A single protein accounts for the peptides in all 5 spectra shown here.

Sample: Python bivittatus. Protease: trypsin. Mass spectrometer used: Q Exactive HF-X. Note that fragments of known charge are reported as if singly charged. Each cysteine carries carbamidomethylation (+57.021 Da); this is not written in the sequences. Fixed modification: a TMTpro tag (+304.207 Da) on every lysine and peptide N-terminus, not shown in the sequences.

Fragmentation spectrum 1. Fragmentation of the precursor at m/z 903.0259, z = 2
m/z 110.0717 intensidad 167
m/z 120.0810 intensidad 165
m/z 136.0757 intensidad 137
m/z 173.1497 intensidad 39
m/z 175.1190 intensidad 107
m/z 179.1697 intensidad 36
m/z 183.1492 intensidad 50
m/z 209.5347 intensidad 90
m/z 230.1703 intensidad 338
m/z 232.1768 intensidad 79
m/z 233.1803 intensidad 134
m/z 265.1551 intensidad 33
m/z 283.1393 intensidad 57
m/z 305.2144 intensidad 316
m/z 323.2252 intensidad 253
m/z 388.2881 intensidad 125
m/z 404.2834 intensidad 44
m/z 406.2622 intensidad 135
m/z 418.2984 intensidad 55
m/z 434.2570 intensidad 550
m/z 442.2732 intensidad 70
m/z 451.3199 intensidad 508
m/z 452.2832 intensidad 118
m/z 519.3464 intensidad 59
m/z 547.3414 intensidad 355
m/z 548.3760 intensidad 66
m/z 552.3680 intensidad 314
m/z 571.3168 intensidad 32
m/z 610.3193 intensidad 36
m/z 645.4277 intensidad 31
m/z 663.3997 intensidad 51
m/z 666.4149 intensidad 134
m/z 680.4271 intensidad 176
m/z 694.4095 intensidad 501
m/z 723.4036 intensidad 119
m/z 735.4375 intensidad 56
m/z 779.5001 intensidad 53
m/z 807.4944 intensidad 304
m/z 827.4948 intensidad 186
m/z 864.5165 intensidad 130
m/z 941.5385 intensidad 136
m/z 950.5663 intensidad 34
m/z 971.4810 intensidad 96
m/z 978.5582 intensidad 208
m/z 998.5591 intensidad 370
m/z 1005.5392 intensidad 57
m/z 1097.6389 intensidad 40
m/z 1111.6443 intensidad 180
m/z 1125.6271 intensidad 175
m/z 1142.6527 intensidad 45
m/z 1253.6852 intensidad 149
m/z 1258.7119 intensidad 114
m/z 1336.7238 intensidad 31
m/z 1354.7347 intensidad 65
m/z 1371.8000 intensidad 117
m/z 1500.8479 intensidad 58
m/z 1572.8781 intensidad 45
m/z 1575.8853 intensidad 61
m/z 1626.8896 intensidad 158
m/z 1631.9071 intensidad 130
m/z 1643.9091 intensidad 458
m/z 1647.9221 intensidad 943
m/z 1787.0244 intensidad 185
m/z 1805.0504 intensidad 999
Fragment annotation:
ion	m/z
y1+	451.3199
y2+	552.3680
y3+	680.4271
y4+	827.4948
y5+	941.5385
y6+	998.5591
y7+	1111.6443
y8+	1258.7119
y9+	1371.8000
b1+	434.2570
b2+	547.3414
b3+	694.4095
b4+	807.4944
b5+	864.5165
b6+	978.5582
b7+	1125.6271
b8+	1253.6852
b9+	1354.7347
y3-NH3+	663.3997
b9-H2O+	1336.7238
a1+	406.2622
a2+	519.3464
a3+	666.4149
a4+	779.5001
a6+	950.5663
a7+	1097.6389
precursor+	1805.0504
immonium F	120.0810
whole tag	305.2144
First choice: ELFLGNFQTK
Probability: 99%

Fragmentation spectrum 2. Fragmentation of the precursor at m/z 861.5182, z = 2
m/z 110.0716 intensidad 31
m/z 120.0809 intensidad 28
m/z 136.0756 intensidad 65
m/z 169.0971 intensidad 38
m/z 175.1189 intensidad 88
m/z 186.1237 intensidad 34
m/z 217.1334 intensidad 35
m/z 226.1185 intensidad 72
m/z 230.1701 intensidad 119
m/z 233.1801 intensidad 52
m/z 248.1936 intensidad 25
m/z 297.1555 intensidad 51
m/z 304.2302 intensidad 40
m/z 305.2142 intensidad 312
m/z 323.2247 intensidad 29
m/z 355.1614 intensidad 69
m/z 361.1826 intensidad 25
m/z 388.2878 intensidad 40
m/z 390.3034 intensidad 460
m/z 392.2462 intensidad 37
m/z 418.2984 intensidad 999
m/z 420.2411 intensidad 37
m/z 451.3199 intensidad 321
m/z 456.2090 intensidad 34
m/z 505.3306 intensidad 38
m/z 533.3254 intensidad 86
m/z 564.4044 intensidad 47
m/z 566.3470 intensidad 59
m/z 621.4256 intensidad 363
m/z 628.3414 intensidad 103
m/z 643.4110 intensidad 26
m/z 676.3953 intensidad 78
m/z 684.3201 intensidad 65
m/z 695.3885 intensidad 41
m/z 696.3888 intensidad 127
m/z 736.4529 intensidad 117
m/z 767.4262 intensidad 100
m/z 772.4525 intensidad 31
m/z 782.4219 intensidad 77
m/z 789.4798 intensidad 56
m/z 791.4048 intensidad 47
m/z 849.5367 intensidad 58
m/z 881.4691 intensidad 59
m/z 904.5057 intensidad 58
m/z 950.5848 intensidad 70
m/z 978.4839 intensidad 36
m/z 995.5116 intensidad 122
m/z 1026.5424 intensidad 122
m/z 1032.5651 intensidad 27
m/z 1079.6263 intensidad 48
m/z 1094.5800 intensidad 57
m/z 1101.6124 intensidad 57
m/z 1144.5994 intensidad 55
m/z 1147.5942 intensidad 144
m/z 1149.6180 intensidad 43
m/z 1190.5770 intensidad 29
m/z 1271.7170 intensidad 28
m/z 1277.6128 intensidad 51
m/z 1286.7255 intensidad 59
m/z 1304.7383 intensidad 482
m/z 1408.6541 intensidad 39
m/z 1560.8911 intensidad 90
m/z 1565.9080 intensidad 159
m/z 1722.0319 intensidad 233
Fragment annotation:
ion	m/z
y1+	451.3199
y2+	564.4044
y3+	621.4256
y4+	736.4529
y5+	849.5367
y6+	950.5848
y7+	1079.6263
y9+	1304.7383
b1+	418.2984
b3+	643.4110
b4+	772.4525
b7+	1101.6124
b9+	1271.7170
y9-H2O+	1286.7255
a1+	390.3034
precursor+	1722.0319
internal PQ	226.1185
internal PQE	355.1614
internal PQET	456.2090
internal PQETLD	684.3201
whole tag	305.2142
First choice: IPQETLDGLK
Probability: 99%

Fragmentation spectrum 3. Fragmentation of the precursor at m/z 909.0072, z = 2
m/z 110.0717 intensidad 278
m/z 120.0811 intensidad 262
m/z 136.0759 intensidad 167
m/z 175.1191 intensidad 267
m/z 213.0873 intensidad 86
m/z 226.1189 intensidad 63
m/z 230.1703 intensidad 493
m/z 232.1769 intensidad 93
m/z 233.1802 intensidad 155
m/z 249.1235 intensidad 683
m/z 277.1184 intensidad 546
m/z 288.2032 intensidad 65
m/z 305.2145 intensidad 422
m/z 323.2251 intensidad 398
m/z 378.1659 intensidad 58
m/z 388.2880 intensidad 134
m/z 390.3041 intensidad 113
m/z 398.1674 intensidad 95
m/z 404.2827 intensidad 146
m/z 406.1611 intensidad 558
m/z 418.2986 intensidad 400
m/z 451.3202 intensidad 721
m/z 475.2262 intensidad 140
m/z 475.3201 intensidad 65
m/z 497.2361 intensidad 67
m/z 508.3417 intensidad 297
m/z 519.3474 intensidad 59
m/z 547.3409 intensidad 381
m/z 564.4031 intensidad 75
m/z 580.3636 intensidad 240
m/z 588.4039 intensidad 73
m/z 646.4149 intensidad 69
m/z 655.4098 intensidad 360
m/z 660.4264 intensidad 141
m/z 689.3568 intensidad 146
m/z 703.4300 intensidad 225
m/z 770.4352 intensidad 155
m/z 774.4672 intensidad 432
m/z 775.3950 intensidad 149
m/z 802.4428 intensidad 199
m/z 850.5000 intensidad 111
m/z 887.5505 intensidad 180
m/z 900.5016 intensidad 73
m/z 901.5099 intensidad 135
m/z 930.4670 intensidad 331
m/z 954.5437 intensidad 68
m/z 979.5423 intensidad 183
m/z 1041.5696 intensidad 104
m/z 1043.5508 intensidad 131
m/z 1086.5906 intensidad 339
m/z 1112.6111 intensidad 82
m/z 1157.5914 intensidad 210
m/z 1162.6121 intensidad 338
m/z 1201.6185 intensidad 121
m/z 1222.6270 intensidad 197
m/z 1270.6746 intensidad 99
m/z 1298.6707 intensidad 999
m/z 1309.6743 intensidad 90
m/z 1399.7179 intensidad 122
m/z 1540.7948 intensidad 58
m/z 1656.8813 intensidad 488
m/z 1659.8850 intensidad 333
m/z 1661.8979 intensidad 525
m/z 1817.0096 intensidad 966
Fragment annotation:
ion	m/z
y1+	451.3202
y2+	508.3417
y3+	655.4098
y4+	770.4352
y5+	930.4670
y6+	1043.5508
y7+	1157.5914
y8+	1270.6746
y9+	1399.7179
b1+	418.2986
b2+	547.3409
b3+	660.4264
b4+	774.4672
b5+	887.5505
b7+	1162.6121
b8+	1309.6743
a1+	390.3041
a2+	519.3474
precursor-NH3++	900.5016
precursor+	1817.0096
immonium F	120.0811
whole tag	305.2145
First choice: LELNICDFGK
Probability: 99%

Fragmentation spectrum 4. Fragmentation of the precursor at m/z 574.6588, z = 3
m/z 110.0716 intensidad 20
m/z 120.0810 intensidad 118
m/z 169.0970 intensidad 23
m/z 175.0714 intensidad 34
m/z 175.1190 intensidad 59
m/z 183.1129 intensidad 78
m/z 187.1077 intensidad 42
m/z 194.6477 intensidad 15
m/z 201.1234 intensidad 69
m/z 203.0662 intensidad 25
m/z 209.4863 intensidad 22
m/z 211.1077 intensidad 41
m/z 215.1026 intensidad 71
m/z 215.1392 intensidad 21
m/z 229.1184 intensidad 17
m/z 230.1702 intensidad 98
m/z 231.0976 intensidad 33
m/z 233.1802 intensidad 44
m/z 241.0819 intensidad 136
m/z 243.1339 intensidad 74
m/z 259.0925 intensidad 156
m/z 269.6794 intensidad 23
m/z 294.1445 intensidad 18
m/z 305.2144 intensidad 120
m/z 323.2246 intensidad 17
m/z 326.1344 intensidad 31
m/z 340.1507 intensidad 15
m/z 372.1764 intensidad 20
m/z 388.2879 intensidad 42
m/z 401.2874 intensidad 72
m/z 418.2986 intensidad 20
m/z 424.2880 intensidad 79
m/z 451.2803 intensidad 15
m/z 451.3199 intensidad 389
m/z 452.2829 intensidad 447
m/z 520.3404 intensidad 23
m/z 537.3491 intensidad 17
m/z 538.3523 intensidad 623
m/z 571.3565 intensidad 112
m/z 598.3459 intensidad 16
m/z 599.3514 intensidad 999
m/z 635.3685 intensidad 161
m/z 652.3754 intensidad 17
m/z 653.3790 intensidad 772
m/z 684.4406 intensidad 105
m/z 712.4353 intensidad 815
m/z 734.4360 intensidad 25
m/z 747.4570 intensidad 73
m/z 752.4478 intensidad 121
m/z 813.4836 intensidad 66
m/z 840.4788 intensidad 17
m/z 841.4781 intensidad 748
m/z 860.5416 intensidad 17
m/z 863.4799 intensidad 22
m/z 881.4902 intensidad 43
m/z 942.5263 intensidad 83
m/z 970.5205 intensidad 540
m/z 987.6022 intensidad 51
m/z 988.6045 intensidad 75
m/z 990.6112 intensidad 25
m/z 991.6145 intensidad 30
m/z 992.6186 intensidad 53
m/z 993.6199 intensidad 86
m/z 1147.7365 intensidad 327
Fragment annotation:
ion	m/z
y1+	451.3199
y2+	538.3523
y2++	269.6794
y3+	653.3790
y4+	752.4478
y5+	881.4902
b1+	452.2829
b2+	599.3514
b3+	712.4353
b4+	841.4781
b5+	970.5205
y2-H2O+	520.3404
y3-H2O+	635.3685
y4-H2O+	734.4360
y5-H2O+	863.4799
a1+	424.2880
a2+	571.3565
a3+	684.4406
a4+	813.4836
a5+	942.5263
internal DS-CO	175.0714
internal VD-CO	187.1077
internal EV-CO	201.1234
internal DS	203.0662
internal EV-H2O	211.1077
internal VD	215.1026
internal LE-CO	215.1392
internal EV	229.1184
internal EE-CO	231.0976
internal EE-H2O	241.0819
internal LE	243.1339
internal EE	259.0925
internal LEE	372.1764
immonium F	120.0810
whole tag	305.2144
First choice: FFLEEVDSK
Probability: 99%

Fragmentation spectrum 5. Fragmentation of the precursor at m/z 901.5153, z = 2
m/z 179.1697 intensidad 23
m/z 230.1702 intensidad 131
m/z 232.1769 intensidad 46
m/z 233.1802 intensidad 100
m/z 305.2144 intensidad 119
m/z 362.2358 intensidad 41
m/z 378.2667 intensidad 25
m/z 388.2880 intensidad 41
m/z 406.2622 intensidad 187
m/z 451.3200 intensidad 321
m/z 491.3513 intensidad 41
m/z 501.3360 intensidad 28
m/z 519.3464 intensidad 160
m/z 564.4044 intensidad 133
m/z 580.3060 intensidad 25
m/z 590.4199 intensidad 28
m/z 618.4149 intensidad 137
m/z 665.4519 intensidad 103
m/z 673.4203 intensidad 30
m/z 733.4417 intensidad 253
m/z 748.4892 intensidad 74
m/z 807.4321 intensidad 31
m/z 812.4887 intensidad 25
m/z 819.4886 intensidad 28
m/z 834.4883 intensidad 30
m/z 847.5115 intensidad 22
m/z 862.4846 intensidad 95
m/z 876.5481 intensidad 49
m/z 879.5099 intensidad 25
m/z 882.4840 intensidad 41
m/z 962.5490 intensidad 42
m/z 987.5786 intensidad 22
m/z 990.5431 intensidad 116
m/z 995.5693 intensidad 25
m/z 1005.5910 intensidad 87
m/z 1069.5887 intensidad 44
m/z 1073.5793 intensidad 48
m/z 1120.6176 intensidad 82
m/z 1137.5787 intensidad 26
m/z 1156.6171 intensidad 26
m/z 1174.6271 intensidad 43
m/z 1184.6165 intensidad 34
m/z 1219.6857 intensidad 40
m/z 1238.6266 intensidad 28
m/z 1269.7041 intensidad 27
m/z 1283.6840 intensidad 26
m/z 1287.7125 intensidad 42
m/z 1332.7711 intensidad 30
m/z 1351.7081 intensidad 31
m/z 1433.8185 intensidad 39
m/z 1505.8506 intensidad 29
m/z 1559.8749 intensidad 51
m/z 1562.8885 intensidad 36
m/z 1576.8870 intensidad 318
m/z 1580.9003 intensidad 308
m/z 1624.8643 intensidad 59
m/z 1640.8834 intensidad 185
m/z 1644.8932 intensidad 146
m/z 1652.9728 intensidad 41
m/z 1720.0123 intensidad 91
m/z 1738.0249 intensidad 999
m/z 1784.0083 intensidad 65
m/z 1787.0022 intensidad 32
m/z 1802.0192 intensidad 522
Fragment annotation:
ion	m/z
y1+	451.3200
y2+	564.4044
y3+	665.4519
y4+	812.4887
y6+	1069.5887
y7+	1184.6165
y8+	1283.6840
b1+	406.2622
b2+	519.3464
b3+	618.4149
b4+	733.4417
b5+	862.4846
b6+	990.5431
b7+	1137.5787
b8+	1238.6266
b9+	1351.7081
y4-CH4SO+	748.4892
y5-CH4SO+	876.5481
y6-CH4SO+	1005.5910
y7-CH4SO+	1120.6176
y8-CH4SO+	1219.6857
y9-CH4SO+	1332.7711
b2-H2O+	501.3360
b7-CH4SO+	1073.5793
b8-CH4SO+	1174.6271
b9-CH4SO+	1287.7125
a1+	378.2667
a2+	491.3513
a3+	590.4199
a5+	834.4883
a6+	962.5490
precursor+	1802.0192
whole tag	305.2144
First choice: TIVDEQM[Oxidation]TLK
Probability: 99%

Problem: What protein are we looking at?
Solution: Complex I assembly factor ACAD9, mitochondrial (ACAD9, A0A9F2R193).

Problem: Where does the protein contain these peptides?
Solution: ELFLGNFQTK (34-43), FFLEEVDSK (69-77), IPQETLDGLK (85-94), LELNICDFGK (491-500), TIVDEQMTLK (512-521).

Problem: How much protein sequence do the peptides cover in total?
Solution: The sequence coverage is 49 of 611 residues, equal to 8%.